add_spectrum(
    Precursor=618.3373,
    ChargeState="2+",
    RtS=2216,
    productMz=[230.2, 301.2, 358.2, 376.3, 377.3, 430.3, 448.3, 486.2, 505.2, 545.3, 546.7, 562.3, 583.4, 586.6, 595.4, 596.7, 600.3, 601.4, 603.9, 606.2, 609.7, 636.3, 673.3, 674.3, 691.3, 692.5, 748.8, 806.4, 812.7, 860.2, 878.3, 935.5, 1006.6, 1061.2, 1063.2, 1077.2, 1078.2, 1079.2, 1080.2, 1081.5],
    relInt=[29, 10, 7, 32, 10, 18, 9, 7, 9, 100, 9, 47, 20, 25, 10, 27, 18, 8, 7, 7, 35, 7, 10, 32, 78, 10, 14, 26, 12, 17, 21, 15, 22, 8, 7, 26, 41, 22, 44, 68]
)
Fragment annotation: 376.3 [y1], 562.3 [y3], 691.3 [y4], 935.5 [y6], 301.2 [b1], 448.3 [b2], 545.3 [b3], 674.3 [b4], 358.2 [y1-H2O], 673.3 [y4-H2O], 430.3 [b2-H2O or y2-NH3], 609.7 [p-H2O++], 377.3 [y1 isotope], 692.5 [y4 isotope]
Top candidate: (+229.16)-AM(+15.99)PEDAK(+229.16)
Assignment confidence: very likely
PTMs: a TMT 6/10/11-plex tag on the N-terminus, oxidation on M2 and a TMT 6/10/11-plex tag on K7 | Theoretical neutral mass: 1234.6633 Da | Intensity explained: 45% | Bond coverage: 5 of 6 | From protein: PHD finger protein 20-like protein 1 (PHF20L1, A8MW92)

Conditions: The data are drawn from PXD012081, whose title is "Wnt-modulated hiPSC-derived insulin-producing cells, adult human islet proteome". In terms of species, the sample is from Homo sapiens. Proteins were subjected to digestion with trypsin. Spectra were recorded on Orbitrap Fusion using CID fragmentation. Fragment m/z values are accurate only to about 0.5.